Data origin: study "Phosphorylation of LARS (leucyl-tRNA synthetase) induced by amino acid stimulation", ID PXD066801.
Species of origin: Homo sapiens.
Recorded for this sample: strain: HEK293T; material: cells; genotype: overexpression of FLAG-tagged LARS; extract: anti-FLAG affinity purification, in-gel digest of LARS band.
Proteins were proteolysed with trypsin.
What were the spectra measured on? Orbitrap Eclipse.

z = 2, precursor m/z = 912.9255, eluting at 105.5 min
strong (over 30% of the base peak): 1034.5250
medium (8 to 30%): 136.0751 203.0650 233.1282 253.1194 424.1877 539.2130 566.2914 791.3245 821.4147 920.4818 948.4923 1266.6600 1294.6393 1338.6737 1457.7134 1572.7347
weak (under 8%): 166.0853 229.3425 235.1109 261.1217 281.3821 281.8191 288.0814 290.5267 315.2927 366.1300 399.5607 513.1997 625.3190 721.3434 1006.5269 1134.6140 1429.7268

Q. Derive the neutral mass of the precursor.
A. The m/z less the proton mass (1.00728), all multiplied by 2, is 1823.836 Da.

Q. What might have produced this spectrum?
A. RSFITTDVNPYYDSF (99%)

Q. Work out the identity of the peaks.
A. immonium Y (136.08) | y1 (166.09) | internal DS (203.07) | internal PY-CO (233.13) | y2-H2O (235.11) | y2 (253.12) | internal PY (261.12) | internal YDS (366.13) | internal PYY (424.19) | y4-H2O (513.20) | internal PYYD (539.21) | b10 2+ (566.29) | y6 (791.32) | b7 (821.41) | b8 (920.48) | a9 (1006.53) | b9 (1034.53) | b11 (1294.64) | b12 (1457.71) | b13 (1572.73)

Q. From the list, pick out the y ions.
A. y1, y2 and y6.